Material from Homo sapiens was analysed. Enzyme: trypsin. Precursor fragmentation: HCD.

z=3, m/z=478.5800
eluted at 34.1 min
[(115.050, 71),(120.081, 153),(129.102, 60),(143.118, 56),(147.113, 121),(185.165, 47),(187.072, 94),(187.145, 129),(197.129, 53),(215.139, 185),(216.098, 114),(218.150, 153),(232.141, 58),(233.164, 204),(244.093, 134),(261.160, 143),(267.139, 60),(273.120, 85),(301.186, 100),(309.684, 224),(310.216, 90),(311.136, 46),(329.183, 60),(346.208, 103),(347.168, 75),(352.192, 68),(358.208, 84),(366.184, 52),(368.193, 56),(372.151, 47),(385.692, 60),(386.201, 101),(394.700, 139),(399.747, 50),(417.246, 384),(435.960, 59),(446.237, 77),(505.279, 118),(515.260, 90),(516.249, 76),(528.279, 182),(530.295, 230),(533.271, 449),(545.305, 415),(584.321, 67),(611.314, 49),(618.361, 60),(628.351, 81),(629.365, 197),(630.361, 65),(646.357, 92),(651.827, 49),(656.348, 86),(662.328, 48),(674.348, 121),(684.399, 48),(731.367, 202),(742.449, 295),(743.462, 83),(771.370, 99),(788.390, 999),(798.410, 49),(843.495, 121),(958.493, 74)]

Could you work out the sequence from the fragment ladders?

The neutral mass is 1432.718 Da for the 3+ precursor at m/z 478.5800.

From the C-terminus, the y series, with water plus one proton (19.018) as its origin:
y1 147.113: +128.095 = K
y2 218.150: +71.037 = A
y3 346.208: +128.058 = Q
y4 417.246: +71.038 = A
y5 545.305: +128.059 = Q
y6 674.348: +129.043 = E
y7 731.367: +57.019 = G
y8 788.390: +57.023 = G
y10 958.493: +170.103 = a gap (could be A + V, or G + L/I, in either order)
What is left from the last y ion to MH+: 475.23 = a gap, not read here

b ions: N-terminus first, starting mass one proton (1.007):
b2 261.160: +260.153 = a gap (could be F + L/I, in either order)
b? 533.271: +272.111 = a gap, not read here
b? 646.357: +113.086 = L/I

b 261.160 plus y 958.493 differs from the neutral mass plus two protons by 215.08 = a gap (could be N + T, or Q + S, in either order)
b 533.271 plus y 958.493 differs from the neutral mass plus two protons by 57.03 = G

These singly charged ions give only part of the sequence: [260.153 Da][215.08 Da]GLGGEQAQAK. Each L may be isoleucine.

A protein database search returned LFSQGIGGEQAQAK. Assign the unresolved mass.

- LF: calculated 260.152, observed 260.153
- SQ: calculated 215.091, observed 215.08
Total: 1432.731 Da calculated, 1432.718 Da from the precursor.

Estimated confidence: 90%
Annotated peaks: [(115.050, "GG internal"), (120.081, "Imm-F"), (129.102, "y1-18"), (147.113, "y1"), (187.072, "GE internal"), (216.098, "SQ internal"), (218.150, "y2"), (233.164, "a2"), (244.093, "GGE internal"), (261.160, "b2"), (273.120, "SQG internal"), (329.183, "y3-17"), (346.208, "y3"), (366.184, "y7(2+)"), (372.151, "GGEQ internal"), (385.692, "y8-18(2+)"), (386.201, "SQGI internal"), (394.700, "y8(2+)"), (417.246, "y4"), (505.279, "a5"), (515.260, "b5-18"), (516.249, "b5-17"), (528.279, "y5-17"), (533.271, "b5"), (545.305, "y5"), (618.361, "a6"), (628.351, "b6-18"), (646.357, "b6"), (651.827, "y13-18(2+)"), (674.348, "y6"), (731.367, "y7"), (771.370, "y8-17"), (788.390, "y8"), (958.493, "y10")]